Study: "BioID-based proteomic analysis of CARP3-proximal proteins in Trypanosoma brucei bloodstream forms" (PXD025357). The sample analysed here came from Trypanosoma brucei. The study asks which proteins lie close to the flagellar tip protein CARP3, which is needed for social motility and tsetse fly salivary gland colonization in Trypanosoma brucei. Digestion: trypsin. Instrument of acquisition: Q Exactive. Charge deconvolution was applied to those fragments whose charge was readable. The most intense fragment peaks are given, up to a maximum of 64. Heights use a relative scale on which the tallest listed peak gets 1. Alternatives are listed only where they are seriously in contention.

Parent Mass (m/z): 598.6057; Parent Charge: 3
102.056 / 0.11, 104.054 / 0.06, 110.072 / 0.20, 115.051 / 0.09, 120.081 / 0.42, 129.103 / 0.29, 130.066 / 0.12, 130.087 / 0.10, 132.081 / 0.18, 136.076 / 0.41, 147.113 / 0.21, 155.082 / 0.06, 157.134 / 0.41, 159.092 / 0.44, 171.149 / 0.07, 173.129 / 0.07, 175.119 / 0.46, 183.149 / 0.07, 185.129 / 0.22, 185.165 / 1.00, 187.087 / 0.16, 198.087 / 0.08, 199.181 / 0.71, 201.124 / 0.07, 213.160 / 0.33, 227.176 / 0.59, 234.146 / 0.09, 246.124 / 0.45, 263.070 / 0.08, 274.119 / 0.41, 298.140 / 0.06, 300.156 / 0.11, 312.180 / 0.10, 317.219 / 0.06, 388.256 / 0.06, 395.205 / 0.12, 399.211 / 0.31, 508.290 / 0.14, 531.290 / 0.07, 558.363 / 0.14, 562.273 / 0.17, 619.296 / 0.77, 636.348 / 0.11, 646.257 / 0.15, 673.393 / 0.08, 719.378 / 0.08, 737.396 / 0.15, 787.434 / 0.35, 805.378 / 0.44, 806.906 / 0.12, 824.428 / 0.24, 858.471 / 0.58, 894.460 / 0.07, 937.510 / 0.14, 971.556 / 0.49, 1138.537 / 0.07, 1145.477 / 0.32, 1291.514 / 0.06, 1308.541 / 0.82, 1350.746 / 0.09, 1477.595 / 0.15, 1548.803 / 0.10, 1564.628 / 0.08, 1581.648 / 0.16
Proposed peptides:
- IVSWYD[-18.0106]NEWGYSHR | fairly high, 85%
Calculated mass: 1792.7958 Da
Intensity explained: 49%
Species: Trypanosoma brucei
Precursor neutral mass: 1792.795 Da
Order taken from the database: I1-V2, S3-W4, D6-E8
Matched peaks: a2 at 185.165 | y10 at 1308.541 | y5 at 619.296 | y1 at 175.119 | int SW-CO at 246.124 | y6 at 805.378 | imm W at 159.092 | imm Y at 136.076 | int SW at 274.119 | b2 at 213.160 | y9 at 1145.477 | y3 at 399.211 | imm H at 110.072 | y4 at 562.273 | y12 at 1581.648 | y11-NH3 at 1477.595 | y10-NH3++ at 646.257 | imm E at 102.056 | y2 at 312.180 | y12-NH3 at 1564.628 | y10-NH3 at 1291.514